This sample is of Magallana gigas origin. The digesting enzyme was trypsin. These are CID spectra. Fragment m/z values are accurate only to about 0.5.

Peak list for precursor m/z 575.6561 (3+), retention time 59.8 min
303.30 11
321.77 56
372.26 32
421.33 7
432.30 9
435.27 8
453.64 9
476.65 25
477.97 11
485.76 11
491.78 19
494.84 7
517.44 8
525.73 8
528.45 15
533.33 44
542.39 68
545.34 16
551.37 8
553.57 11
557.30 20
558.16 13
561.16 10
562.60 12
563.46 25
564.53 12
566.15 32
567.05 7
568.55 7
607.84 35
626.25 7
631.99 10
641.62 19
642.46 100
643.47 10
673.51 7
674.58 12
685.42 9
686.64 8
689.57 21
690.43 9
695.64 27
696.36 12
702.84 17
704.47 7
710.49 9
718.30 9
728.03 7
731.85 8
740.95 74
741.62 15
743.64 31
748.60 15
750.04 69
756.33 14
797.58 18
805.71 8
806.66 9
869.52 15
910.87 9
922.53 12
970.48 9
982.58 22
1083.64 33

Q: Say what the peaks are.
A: {"303.30": "y2+", "372.26": "y6++", "432.30": "y3+", "435.27": "b7++", "491.78": "b8++", "533.33": "b9-H2O++", "542.39": "b9++", "545.34": "y4+", "642.46": "y5+", "643.47": "y5+ isotope", "685.42": "y11++", "740.95": "y12-H2O++", "743.64": "y6+", "750.04": "y12++", "756.33": "b6+", "797.58": "y13-H2O++", "806.66": "y13++", "869.52": "b7+", "982.58": "b8+", "1083.64": "b9+"}

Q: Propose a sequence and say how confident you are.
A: {"IIEERDLLTPLEQR": "high, 99%"}